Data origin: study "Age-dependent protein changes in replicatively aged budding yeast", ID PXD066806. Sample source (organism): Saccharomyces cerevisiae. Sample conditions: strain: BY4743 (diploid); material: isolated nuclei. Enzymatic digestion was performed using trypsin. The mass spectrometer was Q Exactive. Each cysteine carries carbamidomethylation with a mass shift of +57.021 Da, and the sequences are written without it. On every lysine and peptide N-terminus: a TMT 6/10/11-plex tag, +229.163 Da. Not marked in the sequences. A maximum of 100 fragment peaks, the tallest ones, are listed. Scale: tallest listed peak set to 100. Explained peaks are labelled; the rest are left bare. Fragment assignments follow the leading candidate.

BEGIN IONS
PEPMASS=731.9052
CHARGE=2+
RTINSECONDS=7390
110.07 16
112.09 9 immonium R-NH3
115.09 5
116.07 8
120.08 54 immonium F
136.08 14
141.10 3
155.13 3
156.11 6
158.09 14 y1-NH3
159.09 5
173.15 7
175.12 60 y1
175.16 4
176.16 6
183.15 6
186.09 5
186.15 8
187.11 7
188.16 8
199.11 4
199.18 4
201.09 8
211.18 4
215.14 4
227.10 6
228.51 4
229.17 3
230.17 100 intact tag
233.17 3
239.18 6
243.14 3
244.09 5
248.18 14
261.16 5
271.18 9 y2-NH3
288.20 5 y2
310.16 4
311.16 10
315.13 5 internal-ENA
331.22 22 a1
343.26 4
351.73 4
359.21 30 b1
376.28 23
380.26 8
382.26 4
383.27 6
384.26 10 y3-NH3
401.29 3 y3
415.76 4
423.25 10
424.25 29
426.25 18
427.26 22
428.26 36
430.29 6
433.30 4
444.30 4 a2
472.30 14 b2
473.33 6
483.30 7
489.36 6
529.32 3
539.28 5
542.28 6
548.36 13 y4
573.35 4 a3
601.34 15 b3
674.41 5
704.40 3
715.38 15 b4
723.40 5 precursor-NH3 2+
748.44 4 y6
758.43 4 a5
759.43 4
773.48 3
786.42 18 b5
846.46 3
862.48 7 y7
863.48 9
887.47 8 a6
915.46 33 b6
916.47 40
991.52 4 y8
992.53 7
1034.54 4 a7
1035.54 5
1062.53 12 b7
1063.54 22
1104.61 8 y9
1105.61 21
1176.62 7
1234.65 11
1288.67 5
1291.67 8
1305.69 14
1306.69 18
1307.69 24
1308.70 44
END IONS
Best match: ELENAEFLLR, probability 99%
Formula: C63[13C]4H108N15[15N]O20; Intensity explained: 43%; Backbone bonds with an ion: 9 of 9; Measured neutral mass: 1461.796 Da; Specificity: one end was not made by the enzyme